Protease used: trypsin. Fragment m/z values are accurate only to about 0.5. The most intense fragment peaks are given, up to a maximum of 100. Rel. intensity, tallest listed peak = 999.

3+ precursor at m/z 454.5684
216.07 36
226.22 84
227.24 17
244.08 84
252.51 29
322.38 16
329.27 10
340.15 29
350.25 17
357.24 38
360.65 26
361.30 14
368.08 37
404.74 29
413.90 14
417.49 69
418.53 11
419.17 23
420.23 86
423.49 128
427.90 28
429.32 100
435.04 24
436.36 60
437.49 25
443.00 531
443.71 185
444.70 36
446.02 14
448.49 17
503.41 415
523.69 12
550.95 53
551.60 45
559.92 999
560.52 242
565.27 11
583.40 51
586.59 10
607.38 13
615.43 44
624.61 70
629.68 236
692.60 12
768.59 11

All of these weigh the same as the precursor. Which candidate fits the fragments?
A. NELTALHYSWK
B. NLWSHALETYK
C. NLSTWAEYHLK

NELTALHYSWK, listed as A. Per candidate, the matched b and y ions number 9 for A, 2 for B and 3 for C.

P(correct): 0.99
What each peak is:
559.92,y9++
503.41,y8++
443.71,y7-H2O++
420.23,y3
244.08,b2
226.22,b2-H2O
417.49,y6++
583.40,y4
357.24,b3
216.07,a2
340.15,b3-NH3
360.65,y5++